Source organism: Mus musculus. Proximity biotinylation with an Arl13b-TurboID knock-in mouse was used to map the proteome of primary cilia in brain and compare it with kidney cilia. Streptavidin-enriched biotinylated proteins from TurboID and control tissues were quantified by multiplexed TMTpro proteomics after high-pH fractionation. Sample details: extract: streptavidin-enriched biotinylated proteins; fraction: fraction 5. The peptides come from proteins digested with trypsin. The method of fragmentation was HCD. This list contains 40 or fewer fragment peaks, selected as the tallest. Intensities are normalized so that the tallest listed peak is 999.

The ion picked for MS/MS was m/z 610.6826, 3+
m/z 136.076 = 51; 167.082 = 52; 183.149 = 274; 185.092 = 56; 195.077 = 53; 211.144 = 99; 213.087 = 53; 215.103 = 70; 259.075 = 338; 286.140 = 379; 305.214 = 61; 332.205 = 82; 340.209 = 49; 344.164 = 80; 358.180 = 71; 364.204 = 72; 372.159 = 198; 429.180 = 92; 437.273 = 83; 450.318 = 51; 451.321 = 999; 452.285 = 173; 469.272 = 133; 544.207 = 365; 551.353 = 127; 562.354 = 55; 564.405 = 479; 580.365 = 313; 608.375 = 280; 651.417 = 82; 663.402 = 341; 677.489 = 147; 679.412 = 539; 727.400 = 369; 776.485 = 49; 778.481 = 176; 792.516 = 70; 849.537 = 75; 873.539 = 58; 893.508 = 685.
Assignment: (tmtpro)-FVGAVDPIM(ox)EK(tmtpro) [99%]
PTMs: a TMTpro tag on the N-terminus, oxidation on M9 and a TMTpro tag on K11 | Elemental formula: C71[13C]14H138N14[15N]4O23S | Monoisotopic mass: 1829.0254 Da | Protein: Argininosuccinate lyase (Asl, Q91YI0) | Taxon: Mus musculus | Measured neutral mass: 1829.026 Da
Ions assigned:
| m/z | ion |
|---|---|
| 451.321 | y1 |
| 580.365 | y2 |
| 727.400 | y3 |
| 364.204 | y3++ |
| 469.272 | y5++ |
| 452.285 | b1 |
| 551.353 | b2 |
| 608.375 | b3 |
| 679.412 | b4 |
| 778.481 | b5 |
| 893.508 | b6 |
| 562.354 | y2-H2O |
| 663.402 | y3-CH4SO |
| 332.205 | y3-CH4SO++ |
| 776.485 | y4-CH4SO |
| 873.539 | y5-CH4SO |
| 437.273 | y5-CH4SO++ |
| 651.417 | a4 |
| 183.149 | PI-CO internal |
| 185.092 | DP-CO internal |
| 211.144 | PI internal |
| 213.087 | DP internal |
| 215.103 | VD internal |
| 286.140 | AVD internal |
| 358.180 | PIM(ox) internal |
| 305.214 | tag ion |